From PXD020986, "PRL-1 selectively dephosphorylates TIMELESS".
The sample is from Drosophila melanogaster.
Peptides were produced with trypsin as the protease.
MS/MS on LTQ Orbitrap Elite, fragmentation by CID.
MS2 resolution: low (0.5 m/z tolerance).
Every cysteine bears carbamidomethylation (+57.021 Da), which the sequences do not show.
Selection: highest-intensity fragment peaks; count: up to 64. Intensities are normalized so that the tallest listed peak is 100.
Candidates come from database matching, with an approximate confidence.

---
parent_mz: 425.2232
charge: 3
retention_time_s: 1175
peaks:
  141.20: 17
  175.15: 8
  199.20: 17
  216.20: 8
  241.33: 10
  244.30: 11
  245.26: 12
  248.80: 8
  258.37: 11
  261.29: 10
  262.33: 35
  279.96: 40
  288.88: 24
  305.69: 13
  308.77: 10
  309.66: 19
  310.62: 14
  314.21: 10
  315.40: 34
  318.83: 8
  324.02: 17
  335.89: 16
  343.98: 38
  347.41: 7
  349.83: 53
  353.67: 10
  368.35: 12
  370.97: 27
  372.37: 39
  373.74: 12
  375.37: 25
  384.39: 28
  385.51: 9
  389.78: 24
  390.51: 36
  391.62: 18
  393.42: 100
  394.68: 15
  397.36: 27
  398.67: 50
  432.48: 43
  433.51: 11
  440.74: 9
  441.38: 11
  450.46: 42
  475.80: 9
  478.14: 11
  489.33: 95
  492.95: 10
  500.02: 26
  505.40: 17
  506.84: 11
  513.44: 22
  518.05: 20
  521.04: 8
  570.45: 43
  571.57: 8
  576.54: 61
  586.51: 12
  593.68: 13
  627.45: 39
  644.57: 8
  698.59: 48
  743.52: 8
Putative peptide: TRPTGGGASGGISR
Match confidence: 99%
Precursor error: -4.5 ppm; Cleavages seen: 10 of 13; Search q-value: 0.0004; Source protein: Ataxin-2 homolog (Atx2, Q8SWR8); Protein's organism: Drosophila melanogaster; Neutral mass: 1272.648 Da; Residues the ladder does not order: T1-R2, P3-G5
Fragment assignments:
y1	175.15
y2	262.33
y3	375.37
y4	432.48
y5	489.33
y6	576.54
b2	258.37
b5	513.44
b6	570.45
b7	627.45
b7^2+	314.21
b8	698.59
b8^2+	349.83
b9^2+	393.42
b11^2+	450.46
b12^2+	506.84
y2-H2O	244.30
y2-NH3 or y5^2+	245.26
y4 iso1	433.51
b6 iso1	571.57